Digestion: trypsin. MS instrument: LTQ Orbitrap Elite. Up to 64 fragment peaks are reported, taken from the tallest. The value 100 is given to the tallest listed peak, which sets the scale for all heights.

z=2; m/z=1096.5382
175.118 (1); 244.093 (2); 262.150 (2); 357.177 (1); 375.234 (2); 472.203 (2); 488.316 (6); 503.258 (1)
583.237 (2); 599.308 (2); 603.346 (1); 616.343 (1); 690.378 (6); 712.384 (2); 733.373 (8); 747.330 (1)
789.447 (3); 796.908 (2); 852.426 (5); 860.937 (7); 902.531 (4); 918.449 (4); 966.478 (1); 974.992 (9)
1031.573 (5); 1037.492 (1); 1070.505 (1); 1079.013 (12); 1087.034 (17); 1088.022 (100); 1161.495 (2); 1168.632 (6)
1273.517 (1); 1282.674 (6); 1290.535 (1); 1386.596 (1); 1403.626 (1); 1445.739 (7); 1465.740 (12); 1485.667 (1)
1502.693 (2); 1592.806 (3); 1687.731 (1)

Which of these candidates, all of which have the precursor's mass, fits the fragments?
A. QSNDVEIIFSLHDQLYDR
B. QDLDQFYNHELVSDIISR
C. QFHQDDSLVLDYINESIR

Candidate B: QDLDQFYNHELVSDIISR.

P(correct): 99%
Assigned peaks:
- 1088.022: precursor-NH3^2
- 974.992: y16^2
- 860.937: y14^2
- 1445.739: y12
- 690.378: y6
- 1282.674: y11
- 1168.632: y10
- 488.316: y4
- 1031.573: y9
- 852.426: y14-NH3^2
- 902.531: y8
- 918.449: y15^2
- 789.447: y7
- 1592.806: y13
- 262.150: y2
- 375.234: y3
- 472.203: b4
- 796.908: y13^2
- 583.237: b5-NH3
- 1502.693: b12
- 244.093: b2
- 1161.495: b9
- 1290.535: b10
- 1485.667: b12-NH3
- 357.177: b3
- 1273.517: b10-NH3
- 747.330: b6
- 966.478: y16-NH3^2
- 1687.731: b14-NH3
- 175.118: y1
- 1403.626: b11
- 1386.596: b11-NH3
- 603.346: y5